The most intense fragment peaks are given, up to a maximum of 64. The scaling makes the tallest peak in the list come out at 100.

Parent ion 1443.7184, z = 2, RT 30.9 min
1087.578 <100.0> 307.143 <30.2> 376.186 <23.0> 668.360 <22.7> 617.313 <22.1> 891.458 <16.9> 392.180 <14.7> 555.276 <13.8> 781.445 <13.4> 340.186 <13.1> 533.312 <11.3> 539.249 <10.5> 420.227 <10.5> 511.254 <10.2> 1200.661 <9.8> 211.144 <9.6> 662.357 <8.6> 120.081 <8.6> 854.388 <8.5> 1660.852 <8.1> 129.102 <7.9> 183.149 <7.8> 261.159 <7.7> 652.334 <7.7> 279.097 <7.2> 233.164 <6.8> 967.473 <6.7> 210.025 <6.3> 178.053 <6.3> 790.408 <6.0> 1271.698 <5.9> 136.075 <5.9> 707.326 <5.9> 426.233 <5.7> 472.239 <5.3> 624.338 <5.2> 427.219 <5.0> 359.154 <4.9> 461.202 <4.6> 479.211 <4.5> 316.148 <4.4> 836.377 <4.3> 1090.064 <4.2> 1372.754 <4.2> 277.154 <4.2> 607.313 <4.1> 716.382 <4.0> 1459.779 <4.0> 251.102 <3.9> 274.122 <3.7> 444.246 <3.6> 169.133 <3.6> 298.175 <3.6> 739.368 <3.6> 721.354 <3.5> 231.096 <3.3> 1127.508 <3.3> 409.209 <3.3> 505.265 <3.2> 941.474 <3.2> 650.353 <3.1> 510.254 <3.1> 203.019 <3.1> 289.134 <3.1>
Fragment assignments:
307.143: y2 +C[Carbamidomethyl]K
420.227: y3 +I
533.312: y4 +L
662.357: y5 +E
790.408: y6 +Q
891.458: y7 +T
1087.578: y9 +PV
1200.661: y10 +I
1271.698: y11 +A
1372.754: y12 +T
1459.779: y13 +S
1660.852: y15 +SN
261.159: b2 +FL
376.186: b3 +D
539.249: b4 +Y
652.334: b5 +L
739.368: b6 +S
854.388: b7 +D
967.473: b8 +L
1127.508: b9 +C[Carbamidomethyl]
129.102: y1-H2O
289.134: y2-H2O
721.354: b6-H2O
836.377: b7-H2O
233.164: a2
511.254: a4
624.338: a5
183.149: internal-IP-CO
211.144: internal-IP
251.102: internal-DY-CO
274.122: internal-LC[Carbamidomethyl]
277.154: internal-YL
279.097: internal-DY
298.175: internal-PVT
316.148: internal-LSD
359.154: internal-TQE
392.180: internal-LDY
426.233: internal-PVTQ
472.239: internal-TQEL
479.211: internal-DYLS
505.265: internal-LDYL
555.276: internal-PVTQE
668.360: internal-PVTQEL
120.081: imm. F
136.075: imm. Y
Putative peptide: FLDYLSDLC[Carbamidomethyl]VSNSTAIPVTQELIC[Carbamidomethyl]K
Match confidence: 99%
Competing matches: nothing close
Mods: carbamidomethylation on C9 and carbamidomethylation on C24 | Elemental formula: C127H204N30O42S2 | Theoretical neutral mass: 2885.4191 Da | Share of listed intensity explained: 80% | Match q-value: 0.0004 | Protein match: Inositol 1,4,5-trisphosphate-gated calcium channel ITPR2 (Itpr2, Q9Z329) | Residues: 630-654 | Taxon: Mus musculus | Neutral mass: 2885.422 Da | Residues whose order the peaks leave open: F1-L2, S11-N12, P17-V18, C24-K25

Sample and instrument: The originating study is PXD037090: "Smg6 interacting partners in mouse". Biological source: Mus musculus. Conditions of this sample: material: testis lysate; treatment: immunoprecipitation with anti-SMG7. The peptides come from proteins digested with trypsin. Fragmentation: HCD; instrument: LTQ Orbitrap Elite.